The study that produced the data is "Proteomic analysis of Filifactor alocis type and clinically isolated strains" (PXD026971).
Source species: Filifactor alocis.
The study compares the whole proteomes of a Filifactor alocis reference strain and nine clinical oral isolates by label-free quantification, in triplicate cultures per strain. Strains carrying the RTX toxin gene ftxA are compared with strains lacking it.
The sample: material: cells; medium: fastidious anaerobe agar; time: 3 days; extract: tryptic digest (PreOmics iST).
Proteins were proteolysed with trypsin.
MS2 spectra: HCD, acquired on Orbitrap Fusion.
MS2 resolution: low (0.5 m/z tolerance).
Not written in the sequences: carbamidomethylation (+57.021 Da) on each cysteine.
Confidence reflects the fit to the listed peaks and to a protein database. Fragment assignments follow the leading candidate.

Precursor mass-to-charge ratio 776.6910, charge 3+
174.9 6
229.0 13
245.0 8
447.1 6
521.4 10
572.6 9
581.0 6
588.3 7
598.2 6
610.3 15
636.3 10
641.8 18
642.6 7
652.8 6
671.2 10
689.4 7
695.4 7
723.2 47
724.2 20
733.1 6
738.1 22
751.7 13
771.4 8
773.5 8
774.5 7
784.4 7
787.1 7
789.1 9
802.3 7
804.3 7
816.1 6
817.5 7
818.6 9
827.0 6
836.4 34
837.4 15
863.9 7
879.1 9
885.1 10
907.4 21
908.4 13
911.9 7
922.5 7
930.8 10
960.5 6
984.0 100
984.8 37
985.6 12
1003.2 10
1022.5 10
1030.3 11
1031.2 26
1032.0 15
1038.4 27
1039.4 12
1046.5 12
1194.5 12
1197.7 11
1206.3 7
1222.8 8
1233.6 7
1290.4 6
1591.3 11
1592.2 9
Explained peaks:
y1: 174.9
y4: 521.4
b10++: 572.6
b5: 588.3
y5: 636.3
y11++: 641.8
b6-H2O: 671.2
b6: 689.4
y6: 723.2
y6 M+1: 724.2
b13-H2O++: 738.1
b7-H2O: 784.4
b7: 802.3
y7: 836.4
y7 M+1: 837.4
y8: 907.4
y8 M+1: 908.4
y9: 1038.4
y9 M+1: 1039.4
b9: 1046.5
b11: 1290.4
Candidate sequences:
1) IDIDMTIEDPM[Oxidation]MALSDQFAR [probable]
2) IDIDMTIEDPMM[Oxidation]ALSDQFAR [outside chance]
Same sequence; the site is what is uncertain.
Mods: oxidation on M11; Chemical formula: C98H158N24O35S3; Backbone bonds with an ion: 12 of 19; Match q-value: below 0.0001; Source protein: 2-hydroxyglutaryl-CoA dehydratase D-component (hgdB, D6GTN6); Order not fixed by the main ion series: I1-M5, E8-D9, Q17-A19